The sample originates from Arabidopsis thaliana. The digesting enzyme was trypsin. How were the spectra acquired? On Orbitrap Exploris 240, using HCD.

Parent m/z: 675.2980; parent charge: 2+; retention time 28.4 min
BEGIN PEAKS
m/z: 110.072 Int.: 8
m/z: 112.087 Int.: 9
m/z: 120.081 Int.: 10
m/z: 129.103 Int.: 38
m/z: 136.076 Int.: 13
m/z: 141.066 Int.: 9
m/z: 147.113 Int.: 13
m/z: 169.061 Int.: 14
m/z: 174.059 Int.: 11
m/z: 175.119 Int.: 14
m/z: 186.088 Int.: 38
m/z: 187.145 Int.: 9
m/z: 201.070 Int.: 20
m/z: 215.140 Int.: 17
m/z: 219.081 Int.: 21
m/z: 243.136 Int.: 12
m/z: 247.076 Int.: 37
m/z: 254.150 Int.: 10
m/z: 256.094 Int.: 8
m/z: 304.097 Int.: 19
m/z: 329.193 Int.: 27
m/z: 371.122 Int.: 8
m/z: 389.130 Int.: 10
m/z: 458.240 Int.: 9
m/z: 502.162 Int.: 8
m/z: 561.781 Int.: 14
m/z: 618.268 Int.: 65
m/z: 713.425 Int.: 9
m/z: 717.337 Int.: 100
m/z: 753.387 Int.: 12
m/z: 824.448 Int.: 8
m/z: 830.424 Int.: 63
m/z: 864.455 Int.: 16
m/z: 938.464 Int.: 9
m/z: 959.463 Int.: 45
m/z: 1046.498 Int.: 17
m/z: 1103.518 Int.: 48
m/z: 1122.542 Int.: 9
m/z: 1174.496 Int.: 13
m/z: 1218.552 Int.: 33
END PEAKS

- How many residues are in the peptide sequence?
  12 residues.

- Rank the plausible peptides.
  MDGSEIVC[Carbamidomethyl]EGPR
Probability correct: 0.99
Not ruled out: n/a

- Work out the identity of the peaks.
  175.119 y1, 329.193 y3, 458.240 y4, 618.268 y5, 717.337 y6, 830.424 y7, 959.463 y8, 1046.498 y9, 1103.518 y10, 1218.552 y11, 247.076 b2, 304.097 b3, 502.162 b5-H2O, 219.081 a2, 215.140 int EI-CO, 243.136 int EI, 389.130 int DGSE, 112.087 immonium R-NH3

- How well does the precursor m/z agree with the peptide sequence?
  Calculated m/z 675.2948 implies an error of +4.7 ppm.

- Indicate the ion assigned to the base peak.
  The identity of the m/z 717.337 peak is y6: the last 6 residues (VCEGPR), charge 1+.